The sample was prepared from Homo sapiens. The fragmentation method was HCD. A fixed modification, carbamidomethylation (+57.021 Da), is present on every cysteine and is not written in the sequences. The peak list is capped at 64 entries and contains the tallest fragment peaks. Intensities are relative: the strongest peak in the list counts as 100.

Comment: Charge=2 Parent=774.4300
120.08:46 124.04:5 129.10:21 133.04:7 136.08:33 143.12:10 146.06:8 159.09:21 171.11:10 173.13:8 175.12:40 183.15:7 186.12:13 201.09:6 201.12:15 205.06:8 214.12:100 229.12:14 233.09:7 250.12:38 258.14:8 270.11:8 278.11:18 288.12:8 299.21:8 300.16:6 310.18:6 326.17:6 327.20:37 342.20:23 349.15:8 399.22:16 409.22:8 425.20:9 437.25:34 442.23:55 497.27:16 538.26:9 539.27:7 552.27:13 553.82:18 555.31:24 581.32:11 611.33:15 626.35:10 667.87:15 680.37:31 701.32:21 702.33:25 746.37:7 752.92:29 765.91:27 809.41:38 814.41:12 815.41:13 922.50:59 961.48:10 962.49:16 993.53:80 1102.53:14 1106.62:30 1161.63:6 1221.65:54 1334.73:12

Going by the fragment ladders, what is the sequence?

Neutral mass 1546.845 Da (precursor m/z 774.4300, 2+).

The y series is read from the C-terminus and starts from water plus a proton (19.018):
y1 175.12: +156.10 = R
y3 437.25: +262.13 = possibly V + Y (order not shown)
y4 552.27: +115.02 = D
y5 680.37: +128.10 = K
y6 809.41: +129.04 = E
y7 922.50: +113.09 = L/I
y8 993.53: +71.03 = A
y9 1106.62: +113.09 = L/I
y10 1221.65: +115.03 = D
y11 1334.73: +113.08 = L/I
Last y -> MH+ (whole peptide): 213.12 = possibly G + R, or N + V (order not shown)

b series | from N-terminus | start H+ (1.007):
b2 214.12: +213.11 = possibly G + R, or N + V (order not shown)
b3 327.20: +113.08 = L/I
b4 442.23: +115.03 = D
b5 555.31: +113.08 = L/I
b6 626.35: +71.04 = A

From these steps alone: (213.11 Da)LDLALEKD(262.13 Da)R. Any L could be I.

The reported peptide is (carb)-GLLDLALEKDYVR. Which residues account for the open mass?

Gap 213.11 -> (carb)-GL (213.111)
Gap 262.13 -> YV (262.132)
The peptide's calculated mass is 1546.836 Da.

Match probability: 90%
Fragment ions: 214.12 = b2, 993.53 = y8, 922.50 = y7, 442.23 = b4, 1221.65 = y10, 175.12 = y1, 809.41 = y6, 327.20 = b3, 437.25 = y3, 136.08 = imm Y, 680.37 = y5, 1106.62 = y9, 765.91 = precursor-17^2, 555.31 = b5, 342.20 = LLD internal, 553.82 = y9^2, 497.27 = y8^2, 611.33 = y10^2, 667.87 = y11^2, 201.12 = LD-28 internal, 229.12 = LD internal, 186.12 = a2, 552.27 = y4, 1334.73 = y11, 626.35 = b6, 299.21 = a3, 258.14 = EK internal, 300.16 = DLA internal